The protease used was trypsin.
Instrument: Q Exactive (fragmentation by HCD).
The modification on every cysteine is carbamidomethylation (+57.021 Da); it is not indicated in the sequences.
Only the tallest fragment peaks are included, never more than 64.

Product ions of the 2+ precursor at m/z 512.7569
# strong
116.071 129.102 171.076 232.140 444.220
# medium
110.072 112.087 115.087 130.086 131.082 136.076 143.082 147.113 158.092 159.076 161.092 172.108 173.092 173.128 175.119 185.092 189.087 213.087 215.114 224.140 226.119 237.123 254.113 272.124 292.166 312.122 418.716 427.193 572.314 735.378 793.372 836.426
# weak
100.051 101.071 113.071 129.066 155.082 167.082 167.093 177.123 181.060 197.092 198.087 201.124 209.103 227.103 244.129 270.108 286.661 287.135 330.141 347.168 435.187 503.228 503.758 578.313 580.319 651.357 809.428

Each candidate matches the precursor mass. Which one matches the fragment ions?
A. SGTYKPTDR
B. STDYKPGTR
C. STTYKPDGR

STTYKPDGR, option C.

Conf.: 99%
Fragment assignments: y1 +R 175.119, y2 +G 232.140, y3 +D 347.168, y4 +P 444.220, y5 +K 572.314, y5++ 286.661, y6 +Y 735.378, y7 +T 836.426, y7++ 418.716, b2 +ST 189.087, b7 793.372, y1-NH3 158.092, y2-NH3 215.114, y3-NH3 330.141, y4-NH3 427.193, b2-H2O 171.076, b3-H2O 272.124, b4-H2O 435.187, a2 161.092, internal PD-CO 185.092, internal PD 213.087, internal PDG 270.108, internal YK 292.166, imm. R-NH3 112.087, imm. Y 136.076